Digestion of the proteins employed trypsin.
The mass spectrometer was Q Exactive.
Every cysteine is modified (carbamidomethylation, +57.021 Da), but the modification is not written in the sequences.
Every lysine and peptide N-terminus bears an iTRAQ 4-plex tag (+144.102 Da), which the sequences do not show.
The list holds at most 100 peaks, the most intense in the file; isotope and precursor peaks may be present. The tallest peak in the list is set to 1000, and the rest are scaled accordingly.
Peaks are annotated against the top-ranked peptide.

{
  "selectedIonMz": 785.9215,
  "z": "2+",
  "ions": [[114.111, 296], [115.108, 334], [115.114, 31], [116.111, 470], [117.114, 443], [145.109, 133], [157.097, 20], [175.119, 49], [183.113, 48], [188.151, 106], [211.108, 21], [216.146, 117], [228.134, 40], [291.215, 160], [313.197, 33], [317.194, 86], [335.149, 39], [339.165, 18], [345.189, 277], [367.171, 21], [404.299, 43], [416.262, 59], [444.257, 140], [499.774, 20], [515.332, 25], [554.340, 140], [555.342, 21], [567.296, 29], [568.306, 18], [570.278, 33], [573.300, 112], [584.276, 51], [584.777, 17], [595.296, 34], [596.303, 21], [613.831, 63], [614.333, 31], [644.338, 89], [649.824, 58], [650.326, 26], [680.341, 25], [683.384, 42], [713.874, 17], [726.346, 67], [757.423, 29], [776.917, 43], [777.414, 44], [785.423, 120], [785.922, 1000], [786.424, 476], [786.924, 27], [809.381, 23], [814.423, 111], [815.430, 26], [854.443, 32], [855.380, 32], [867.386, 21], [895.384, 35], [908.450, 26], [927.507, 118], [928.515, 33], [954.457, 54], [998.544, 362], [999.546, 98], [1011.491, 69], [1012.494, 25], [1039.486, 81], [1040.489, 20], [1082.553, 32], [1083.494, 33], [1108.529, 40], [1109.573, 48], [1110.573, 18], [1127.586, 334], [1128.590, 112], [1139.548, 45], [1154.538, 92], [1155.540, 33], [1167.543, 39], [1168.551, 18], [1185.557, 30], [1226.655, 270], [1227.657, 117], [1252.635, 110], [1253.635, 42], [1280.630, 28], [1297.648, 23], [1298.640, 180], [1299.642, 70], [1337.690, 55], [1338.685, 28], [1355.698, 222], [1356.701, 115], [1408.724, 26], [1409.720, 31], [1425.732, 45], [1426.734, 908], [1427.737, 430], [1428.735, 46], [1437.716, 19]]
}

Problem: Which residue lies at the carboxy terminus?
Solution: Lysine (K).

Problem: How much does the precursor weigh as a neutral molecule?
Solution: Using (m/z − 1.00728) × 2, the mass is 1569.828 Da.

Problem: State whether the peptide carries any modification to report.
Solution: Reportable modification: yes; oxidation on M5.

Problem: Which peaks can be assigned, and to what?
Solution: {"114.111": "tag reporter", "115.108": "tag reporter", "115.114": "tag reporter", "116.111": "tag reporter", "117.114": "tag reporter", "145.109": "tag ion", "188.151": "a1", "216.146": "b1", "291.215": "y1", "404.299": "y2", "416.262": "a3", "444.257": "b3", "776.917": "prec-18(2+)", "777.414": "prec-18(2+) isotope", "785.922": "prec(2+)", "786.424": "prec(2+) isotope", "786.924": "prec(2+) 2nd isotope", "1109.573": "y8-18", "1110.573": "y8-18 isotope", "1127.586": "y8", "1128.590": "y8 isotope", "1139.548": "a9", "1167.543": "b9", "1168.551": "b9 isotope", "1252.635": "a10", "1253.635": "a10 isotope", "1280.630": "b10", "1337.690": "y10-18", "1338.685": "y10-18 isotope", "1355.698": "y10", "1356.701": "y10 isotope"}

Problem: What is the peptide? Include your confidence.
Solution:
1. ALDTM[Oxidation]NFDVIK [90%]

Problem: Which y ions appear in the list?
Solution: y1, y2, y8 and y10.

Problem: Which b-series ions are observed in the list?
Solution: b1, b3, b9 and b10.

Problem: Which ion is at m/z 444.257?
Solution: That peak, m/z 444.257, is b3: the first 3 residues (ALD), charge 1+.

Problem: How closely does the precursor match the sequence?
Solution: m/z calculated: 785.9231. Resulting error: -2.0 ppm.